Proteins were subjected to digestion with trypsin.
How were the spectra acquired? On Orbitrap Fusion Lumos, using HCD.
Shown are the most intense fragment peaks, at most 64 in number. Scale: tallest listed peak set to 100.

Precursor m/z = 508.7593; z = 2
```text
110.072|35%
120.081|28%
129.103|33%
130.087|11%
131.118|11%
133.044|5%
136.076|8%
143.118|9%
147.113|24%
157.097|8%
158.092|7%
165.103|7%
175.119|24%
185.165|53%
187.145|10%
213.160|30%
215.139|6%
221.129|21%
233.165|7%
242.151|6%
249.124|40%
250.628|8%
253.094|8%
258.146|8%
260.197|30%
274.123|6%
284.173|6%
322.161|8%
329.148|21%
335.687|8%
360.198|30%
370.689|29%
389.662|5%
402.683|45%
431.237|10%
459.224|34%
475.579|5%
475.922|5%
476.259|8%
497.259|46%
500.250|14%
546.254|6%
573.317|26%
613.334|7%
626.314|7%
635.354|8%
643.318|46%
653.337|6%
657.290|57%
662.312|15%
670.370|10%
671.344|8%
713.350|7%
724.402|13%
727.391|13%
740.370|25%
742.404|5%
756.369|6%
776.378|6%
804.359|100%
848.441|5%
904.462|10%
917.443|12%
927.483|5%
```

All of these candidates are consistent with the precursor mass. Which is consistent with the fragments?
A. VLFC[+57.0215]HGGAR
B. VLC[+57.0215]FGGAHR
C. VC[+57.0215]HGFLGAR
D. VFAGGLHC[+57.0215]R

Answer: A
Matched b and y ions per candidate: 10 for A, 7 for B, 3 for C and 3 for D.

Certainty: 99%
What each peak is:
175.119 y1 +R
360.198 y4 +GGA
497.259 y5 +H
657.290 y6 +C[+57.0215]
329.148 y6 2+
804.359 y7 +F
402.683 y7 2+
917.443 y8 +L
459.224 y8 2+
213.160 b2 +VL
158.092 y1-NH3
185.165 a2
500.250 p-NH3 2+
110.072 immonium H
120.081 immonium F
133.044 immonium C(cam)